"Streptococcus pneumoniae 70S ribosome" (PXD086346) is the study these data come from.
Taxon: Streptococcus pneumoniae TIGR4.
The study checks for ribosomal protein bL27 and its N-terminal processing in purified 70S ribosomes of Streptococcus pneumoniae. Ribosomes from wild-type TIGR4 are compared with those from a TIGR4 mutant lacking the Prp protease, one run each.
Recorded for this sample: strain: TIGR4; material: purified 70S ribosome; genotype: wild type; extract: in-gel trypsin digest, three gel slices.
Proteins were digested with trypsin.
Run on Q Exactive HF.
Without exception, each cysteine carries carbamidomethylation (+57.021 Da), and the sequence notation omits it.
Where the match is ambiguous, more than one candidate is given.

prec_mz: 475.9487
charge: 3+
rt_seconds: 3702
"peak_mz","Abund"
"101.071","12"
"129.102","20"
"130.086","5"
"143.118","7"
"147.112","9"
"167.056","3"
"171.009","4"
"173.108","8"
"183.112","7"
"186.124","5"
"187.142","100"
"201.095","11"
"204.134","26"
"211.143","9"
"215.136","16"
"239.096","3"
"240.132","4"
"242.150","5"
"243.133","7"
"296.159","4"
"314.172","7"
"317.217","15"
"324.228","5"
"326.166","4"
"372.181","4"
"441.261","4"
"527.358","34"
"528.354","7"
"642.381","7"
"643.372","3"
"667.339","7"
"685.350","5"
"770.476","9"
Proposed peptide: TLEALQKDPLLGK (prob. 50%) or TIEALQKDPLLGK (prob. 50%)
Ion assignments, taking the likeliest candidate:
* 147.112 = y1 +K
* 204.134 = y2 +G
* 317.217 = y3 +L
* 527.358 = y5 +PL
* 642.381 = y6 +D
* 770.476 = y7 +K
* 215.136 = b2 +TL
* 129.102 = y1-H2O
* 130.086 = y1-NH3
* 186.124 = y2-H2O
* 441.261 = y8-NH3(2+)
* 326.166 = b3-H2O
* 187.142 = a2
* 211.143 = internal PL
* 242.150 = internal LQ
* 243.133 = internal LE
* 296.159 = internal LEA-H2O
* 314.172 = internal LEA
* 324.228 = internal PLL
* 101.071 = Q immonium